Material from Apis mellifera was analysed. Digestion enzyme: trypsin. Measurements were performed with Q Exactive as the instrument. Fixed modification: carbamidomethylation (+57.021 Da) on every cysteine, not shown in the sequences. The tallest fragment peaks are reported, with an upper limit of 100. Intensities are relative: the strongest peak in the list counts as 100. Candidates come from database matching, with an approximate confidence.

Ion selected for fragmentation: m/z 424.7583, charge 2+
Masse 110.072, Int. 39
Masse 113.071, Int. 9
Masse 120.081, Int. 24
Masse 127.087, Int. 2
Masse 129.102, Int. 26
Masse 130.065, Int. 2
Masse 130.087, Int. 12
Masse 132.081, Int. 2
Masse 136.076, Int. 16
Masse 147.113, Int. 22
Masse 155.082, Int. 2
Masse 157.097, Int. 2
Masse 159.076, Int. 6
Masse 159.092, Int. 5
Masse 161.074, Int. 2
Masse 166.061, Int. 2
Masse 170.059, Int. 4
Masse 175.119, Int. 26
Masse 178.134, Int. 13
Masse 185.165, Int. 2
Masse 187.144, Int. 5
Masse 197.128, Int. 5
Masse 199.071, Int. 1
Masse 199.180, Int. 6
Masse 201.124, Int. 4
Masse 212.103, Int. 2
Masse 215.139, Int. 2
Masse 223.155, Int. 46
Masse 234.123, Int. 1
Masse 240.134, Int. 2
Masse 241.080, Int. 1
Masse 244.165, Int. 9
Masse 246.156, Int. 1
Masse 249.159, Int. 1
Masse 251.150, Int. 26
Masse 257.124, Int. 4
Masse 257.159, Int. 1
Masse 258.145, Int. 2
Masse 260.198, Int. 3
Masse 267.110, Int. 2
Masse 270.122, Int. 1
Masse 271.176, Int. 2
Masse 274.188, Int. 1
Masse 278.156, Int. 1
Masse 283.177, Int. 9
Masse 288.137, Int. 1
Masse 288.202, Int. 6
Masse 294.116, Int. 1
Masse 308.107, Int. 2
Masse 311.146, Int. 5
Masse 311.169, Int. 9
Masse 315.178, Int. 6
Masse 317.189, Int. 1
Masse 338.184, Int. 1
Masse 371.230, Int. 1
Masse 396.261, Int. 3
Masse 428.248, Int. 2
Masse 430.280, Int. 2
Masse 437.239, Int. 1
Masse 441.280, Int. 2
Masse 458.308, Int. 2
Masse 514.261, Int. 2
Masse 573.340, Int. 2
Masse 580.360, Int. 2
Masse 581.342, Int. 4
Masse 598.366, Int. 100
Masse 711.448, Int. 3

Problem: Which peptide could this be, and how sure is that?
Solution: HLPGGVLR (90%)

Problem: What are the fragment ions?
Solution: 598.366 y6; 223.155 a2; 110.072 Imm-H; 129.102 GV-CO internal; 251.150 b2; 175.119 y1; 311.169 PGGV internal; 288.202 y2; 581.342 y6-NH3; 711.448 y7; 157.097 GV internal; 212.103 PGG internal; 271.176 y2-NH3; 155.082 PG internal; 127.087 PG-CO internal

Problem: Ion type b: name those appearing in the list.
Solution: b2.

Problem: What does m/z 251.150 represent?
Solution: It is b2 at m/z 251.150: the first 2 residues (HL), charge 1+.

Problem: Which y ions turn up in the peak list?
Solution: y1, y2, y6 and y7.

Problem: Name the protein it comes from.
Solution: Basement membrane-specific heparan sulfate proteoglycan core protein isoform X32 (LOC409722, A0A7M7MMJ1), residues 2716 to 2723.